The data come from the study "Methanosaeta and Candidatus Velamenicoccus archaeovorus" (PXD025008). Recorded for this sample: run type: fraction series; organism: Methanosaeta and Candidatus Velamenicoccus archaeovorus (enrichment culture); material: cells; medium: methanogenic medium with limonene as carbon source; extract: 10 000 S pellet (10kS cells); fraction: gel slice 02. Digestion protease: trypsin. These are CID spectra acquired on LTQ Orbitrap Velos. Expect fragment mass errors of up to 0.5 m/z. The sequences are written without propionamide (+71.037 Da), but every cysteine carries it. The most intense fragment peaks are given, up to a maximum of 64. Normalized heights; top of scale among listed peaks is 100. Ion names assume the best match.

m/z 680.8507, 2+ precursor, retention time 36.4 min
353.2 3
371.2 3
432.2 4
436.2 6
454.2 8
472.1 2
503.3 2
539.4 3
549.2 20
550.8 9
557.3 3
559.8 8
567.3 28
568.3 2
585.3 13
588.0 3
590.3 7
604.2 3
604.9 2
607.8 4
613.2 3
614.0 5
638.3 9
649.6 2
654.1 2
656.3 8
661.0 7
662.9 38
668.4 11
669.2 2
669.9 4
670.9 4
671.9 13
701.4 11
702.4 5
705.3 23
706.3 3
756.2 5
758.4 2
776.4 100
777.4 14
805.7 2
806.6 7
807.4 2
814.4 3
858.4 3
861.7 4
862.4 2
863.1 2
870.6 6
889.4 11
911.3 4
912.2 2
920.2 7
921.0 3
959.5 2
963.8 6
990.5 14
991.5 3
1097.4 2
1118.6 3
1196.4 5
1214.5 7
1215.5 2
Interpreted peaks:
371.2: b(3)
432.2: y(4)
454.2: b(4)-H2O
472.1: b(4)
503.3: y(5)
550.8: y(11)-H2O²⁺
557.3: a(5)
559.8: y(11)²⁺
567.3: b(5)-H2O
585.3: b(5)
590.3: y(6)
638.3: b(6)-H2O
656.3: b(6)
671.9: parent-H2O²⁺
705.3: y(7)
706.3: y(7) M+1
758.4: y(8)-H2O
776.4: y(8)
777.4: y(8) M+1
858.4: b(8)
889.4: y(9)
911.3: b(9)-H2O
912.2: b(9)-H2O M+1
990.5: y(10)
991.5: y(10) M+1
1097.4: b(11)-H2O
1118.6: y(11)
Top hit: ELQTIADSADAVK
Est. probability: 99%
Competing matches: none found
PTMs: none
Theoretical neutral mass: 1359.6882 Da
Share of listed intensity explained: 60%
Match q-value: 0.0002
Observed mass: 1359.687 Da
Stretches of unproven order: E1-L2, D10-K13